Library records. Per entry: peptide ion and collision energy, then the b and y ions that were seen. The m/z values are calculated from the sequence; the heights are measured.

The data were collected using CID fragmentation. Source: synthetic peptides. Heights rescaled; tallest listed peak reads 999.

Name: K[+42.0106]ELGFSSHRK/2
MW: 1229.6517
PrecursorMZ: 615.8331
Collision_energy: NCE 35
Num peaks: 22
300.155 589 b2
303.214 200 y2
309.168 10 b5++
352.684 40 b6++
381.206 50 y6++
396.200 70 b7++
409.717 30 y7++
413.239 490 b3
440.273 210 y3
466.259 809 y8++
470.261 210 b4
527.305 340 y4
530.780 200 y9++
542.780 370 b9++
704.361 80 b6
761.405 260 y6
791.393 50 b7
818.427 999 y7
928.452 200 b8
931.511 829 y8
1060.553 130 y9
1084.553 220 b9

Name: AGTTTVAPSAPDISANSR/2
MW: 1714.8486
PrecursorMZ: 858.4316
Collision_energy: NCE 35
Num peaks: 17
432.209 10 b5
531.277 40 b6
534.263 40 y5
557.778 20 y11++
593.297 10 y12++
602.314 70 b7
647.347 130 y6
693.355 10 y14++
794.402 10 y16++
930.464 40 y9
1017.496 30 y10
1069.516 10 b12
1114.549 999 y11
1182.600 20 b13
1185.586 490 y12
1284.654 60 y13
1385.702 10 y14

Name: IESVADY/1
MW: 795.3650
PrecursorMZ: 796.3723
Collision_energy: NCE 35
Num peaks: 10
243.134 70 b2
297.108 50 y2
330.166 70 b3
368.145 90 y3
429.234 160 b4
467.214 100 y4
500.271 280 b5
554.246 360 y5
615.298 999 b6
683.288 50 y6

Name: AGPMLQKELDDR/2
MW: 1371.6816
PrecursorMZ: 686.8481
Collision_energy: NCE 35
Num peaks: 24
226.119 40 b3
290.146 829 y2
357.159 60 b4
388.201 10 y6++
405.173 60 y3
452.230 20 y7++
470.243 170 b5
508.772 40 y8++
518.257 150 y4
574.292 20 y9++
598.302 140 b6
599.792 40 b11++
622.819 609 y10++
647.299 310 y5
651.330 190 y11++
726.397 50 b7
775.394 390 y6
855.439 90 b8
903.453 410 y7
968.523 80 b9
1016.537 260 y8
1083.550 999 b10
1147.578 50 y9
1198.577 180 b11

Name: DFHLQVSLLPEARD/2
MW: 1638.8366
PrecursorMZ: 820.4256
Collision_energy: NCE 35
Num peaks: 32
290.146 30 y2
361.183 160 y3
400.162 270 b3
407.227 10 y7++
470.748 20 b8++
490.226 30 y4
500.277 20 y9++
513.246 200 b4
527.290 30 b9++
564.306 30 y10++
575.816 30 b10++
587.278 999 y5
640.338 80 b11++
641.304 320 b5
675.856 50 b12++
689.378 649 y12++
700.362 490 y6
740.373 599 b6
753.907 529 b13++
762.912 829 y13++
813.446 100 y7
827.405 50 b7
900.479 739 y8
940.489 260 b8
999.547 460 y9
1053.573 659 b9
1127.605 450 y10
1150.625 30 b10
1240.690 270 y11
1279.668 100 b11
1350.705 20 b12
1377.749 20 y12

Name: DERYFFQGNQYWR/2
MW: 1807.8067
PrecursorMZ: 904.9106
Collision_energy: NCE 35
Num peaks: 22
361.198 10 y2
401.178 20 b3
524.262 20 y3
549.759 20 y8++
564.241 10 b4
623.294 10 y9++
652.320 30 y4
704.825 10 y10++
711.310 20 b5
766.363 20 y5
782.876 90 y11++
823.385 50 y6
847.397 999 y12++
858.378 20 b6
951.443 20 y7
986.437 20 b7
1098.512 40 y8
1245.580 20 y9
1285.560 20 b10
1408.643 40 y10
1448.623 20 b11
1634.702 30 b12

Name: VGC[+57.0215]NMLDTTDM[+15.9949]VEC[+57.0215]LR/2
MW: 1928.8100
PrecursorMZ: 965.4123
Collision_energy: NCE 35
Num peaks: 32
288.203 34 y2
431.171 51 b4
448.234 254 y3
520.231 85 y8++
562.211 186 b5
570.755 34 y9++
577.276 525 y4
628.268 51 y10++
675.295 203 b6
676.345 305 y5
684.810 51 y11++
750.331 34 y12++
790.322 271 b7
807.352 68 y13++
823.380 305 y6
887.367 220 y14++
891.370 271 b8
915.878 135 y15++
938.407 677 y7
992.418 34 b9
1039.455 457 y8
1107.445 186 b10
1140.502 677 y9
1254.480 68 b11
1255.529 999 y10
1353.548 186 b12
1368.613 508 y11
1482.591 152 b13
1499.654 85 y12
1613.697 68 y13
1642.622 34 b14
1755.706 135 b15

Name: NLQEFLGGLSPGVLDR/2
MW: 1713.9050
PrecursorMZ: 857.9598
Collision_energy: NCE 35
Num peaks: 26
290.146 20 y2
356.193 30 b3
403.230 90 y3
485.235 30 b4
502.298 10 y4
559.320 30 y5
615.846 10 y12++
632.304 60 b5
656.373 999 y6
743.405 849 y7
744.396 280 y14++
745.388 230 b6
800.938 10 y15++
802.409 80 b7
913.510 250 y9
970.532 609 y10
972.515 410 b9
1059.547 509 b10
1083.616 170 y11
1156.600 10 b11
1230.684 110 y12
1312.690 120 b13
1359.727 70 y13
1425.774 40 b14
1487.785 10 y14
1540.801 20 b15

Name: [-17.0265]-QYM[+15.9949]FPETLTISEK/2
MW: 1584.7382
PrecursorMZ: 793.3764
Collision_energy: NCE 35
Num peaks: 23
276.155 20 y2
345.705 10 y6++
363.187 170 y3
422.138 659 b3
476.271 50 y4
509.277 30 y9++
569.206 190 b4
577.319 230 y5
582.811 30 y10++
656.329 90 y11++
666.259 40 b5
690.403 120 y6
737.860 50 y12++
896.349 50 b7
920.494 40 y8
1009.434 60 b8
1017.546 999 y9
1110.481 40 b9
1164.615 160 y10
1223.565 30 b10
1310.597 20 b11
1311.650 20 y11
1439.640 30 b12

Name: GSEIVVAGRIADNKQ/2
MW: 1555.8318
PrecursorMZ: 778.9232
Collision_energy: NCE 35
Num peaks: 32
274.103 60 b3
275.171 50 y2
387.187 90 b4
389.214 300 y3
486.256 140 b5
486.765 60 y9++
504.241 100 y4
527.306 10 b11++
536.299 40 y10++
575.278 80 y5
584.820 20 b12++
585.324 120 b6
585.833 60 y11++
641.841 20 b13++
642.375 110 y12++
656.361 80 b7
688.362 100 y6
705.889 70 b14++
706.896 50 y13++
713.383 20 b8
844.464 60 y7
869.484 190 b9
901.485 390 y8
972.522 430 y9
982.568 230 b10
1053.605 549 b11
1071.591 410 y10
1168.632 999 b12
1170.659 220 y11
1282.675 190 b13
1283.743 100 y12
1410.770 150 b14